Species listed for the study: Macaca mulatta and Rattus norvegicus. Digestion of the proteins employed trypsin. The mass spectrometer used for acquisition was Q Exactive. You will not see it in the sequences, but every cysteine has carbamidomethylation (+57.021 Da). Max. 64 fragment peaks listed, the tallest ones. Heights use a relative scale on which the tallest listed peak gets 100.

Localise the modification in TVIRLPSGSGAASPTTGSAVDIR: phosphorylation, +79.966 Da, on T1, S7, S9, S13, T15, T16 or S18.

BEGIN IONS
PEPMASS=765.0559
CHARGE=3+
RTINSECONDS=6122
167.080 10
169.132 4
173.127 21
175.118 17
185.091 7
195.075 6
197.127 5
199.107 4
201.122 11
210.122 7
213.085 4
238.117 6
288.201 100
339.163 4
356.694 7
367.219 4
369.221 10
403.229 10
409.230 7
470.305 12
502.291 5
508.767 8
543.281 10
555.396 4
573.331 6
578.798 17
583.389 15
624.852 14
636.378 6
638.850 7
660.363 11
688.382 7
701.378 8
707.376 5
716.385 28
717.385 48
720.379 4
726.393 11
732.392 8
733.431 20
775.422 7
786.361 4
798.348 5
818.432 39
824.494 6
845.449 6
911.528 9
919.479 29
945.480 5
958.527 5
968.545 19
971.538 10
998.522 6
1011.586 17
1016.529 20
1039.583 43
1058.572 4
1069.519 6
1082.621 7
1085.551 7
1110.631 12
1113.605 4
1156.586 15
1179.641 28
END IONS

The ion evidence from y10++ at 508.767, y9+ at 919.479 and y10+ at 1016.529 matches a modified S13 and not a modification on T15. It is S13, and not T16, that fits y8+ at 818.432, y9+ at 919.479 and y10+ at 1016.529. Checked against b9+ at 911.528, b10+ at 968.545 and b11+ at 1039.583: S13 fits, no fit for S9. site: S13 | peptide: TVIRLPSGSGAAS[Phospho]PTTGSAVDIR.

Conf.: 0.99
Fragment assignments: 175.118 is y1+, 288.201 is y2+, 403.229 is y3+, 502.291 is y4+, 573.331 is y5+, 660.363 is y6+, 717.385 is y7+, 818.432 is y8+, 919.479 is y9+, 1016.529 is y10+, 508.767 is y10++, 201.122 is b2+, 470.305 is b4+, 583.389 is b5+, 824.494 is b8+, 911.528 is b9+, 968.545 is b10+, 1039.583 is b11+, 998.522 is y10-H2O+, 1085.551 is y11-H3PO4+, 543.281 is y11-H3PO4++, 1156.586 is y12-H3PO4+, 578.798 is y12-H3PO4++, 798.348 is y17-H2O++, 1179.641 is b13-H3PO4+, 638.850 is b14-H3PO4++, 173.127 is a2+, 555.396 is a5+, 1011.586 is a11+, 732.392 is precursor-H3PO4+++, 167.080 is int. PS-H2O, 185.091 is int. PS, 199.107 is int. PT